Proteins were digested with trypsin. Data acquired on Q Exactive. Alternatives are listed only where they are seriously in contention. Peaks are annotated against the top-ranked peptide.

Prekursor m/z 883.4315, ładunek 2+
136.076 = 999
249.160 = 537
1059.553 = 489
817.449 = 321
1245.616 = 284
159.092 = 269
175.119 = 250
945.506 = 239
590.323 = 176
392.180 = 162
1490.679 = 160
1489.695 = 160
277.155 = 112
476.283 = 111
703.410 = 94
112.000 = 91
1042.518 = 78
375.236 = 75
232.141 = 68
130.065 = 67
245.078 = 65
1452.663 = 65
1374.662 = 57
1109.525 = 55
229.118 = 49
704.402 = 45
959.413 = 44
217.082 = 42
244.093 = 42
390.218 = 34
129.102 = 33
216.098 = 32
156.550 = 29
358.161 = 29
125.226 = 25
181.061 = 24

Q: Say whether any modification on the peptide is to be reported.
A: Negative.

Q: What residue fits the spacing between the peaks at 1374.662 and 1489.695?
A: The distance between the peaks is 115.033, which fits the residue mass of aspartate (D), 115.027.

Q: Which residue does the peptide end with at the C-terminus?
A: Arginine, symbol R.

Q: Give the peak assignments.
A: 136.076: Imm-Y, 159.092: Imm-W, 175.119: y1+, 216.098: internal-NT, 217.082: internal-DE-CO, 229.118: internal-LD, 245.078: internal-DE, 249.160: a2+, 277.155: b2+, 358.161: internal-LDE, 375.236: y3+, 392.180: b3+, 476.283: y4+, 590.323: y5+, 703.410: y6+, 817.449: y7+, 945.506: y8+, 1042.518: y9-NH3+, 1059.553: y9+, 1245.616: y10+, 1374.662: y11+, 1489.695: y12+

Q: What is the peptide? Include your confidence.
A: YLDEWNQNLNTTVR 99%